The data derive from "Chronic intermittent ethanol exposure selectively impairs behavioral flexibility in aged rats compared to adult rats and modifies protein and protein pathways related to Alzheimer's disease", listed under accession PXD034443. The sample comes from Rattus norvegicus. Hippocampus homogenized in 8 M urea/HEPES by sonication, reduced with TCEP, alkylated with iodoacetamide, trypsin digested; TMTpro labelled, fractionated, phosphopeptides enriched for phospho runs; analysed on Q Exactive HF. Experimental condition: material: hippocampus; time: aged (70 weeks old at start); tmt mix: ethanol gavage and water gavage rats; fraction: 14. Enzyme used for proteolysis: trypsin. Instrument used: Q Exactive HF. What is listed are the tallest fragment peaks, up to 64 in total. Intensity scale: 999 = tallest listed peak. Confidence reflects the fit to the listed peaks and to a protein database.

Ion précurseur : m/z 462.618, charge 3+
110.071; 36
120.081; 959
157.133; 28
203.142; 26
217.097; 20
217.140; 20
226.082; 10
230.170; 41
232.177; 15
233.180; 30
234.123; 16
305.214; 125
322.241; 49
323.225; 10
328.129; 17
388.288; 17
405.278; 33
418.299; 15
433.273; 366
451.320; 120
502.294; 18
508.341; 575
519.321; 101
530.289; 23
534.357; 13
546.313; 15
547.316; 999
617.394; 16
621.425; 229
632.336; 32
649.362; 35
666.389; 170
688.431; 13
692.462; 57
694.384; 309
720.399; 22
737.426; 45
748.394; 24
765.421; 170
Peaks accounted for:
451.320,y1
508.341,y2
621.425,y3
692.462,y4
433.273,b1
547.316,b2
694.384,b3
765.421,b4
530.289,b2-NH3
748.394,b4-NH3
405.278,a1
519.321,a2
666.389,a3
737.426,a4
120.081,imm. F
305.214,intact tag
Candidate sequences:
#1 [+304.2071]-QNFALGK[+304.2071] - 99%
Monoisotopic mass: 1384.8324 Da
Bond coverage: 6 of 6
Residues the ladder does not order: none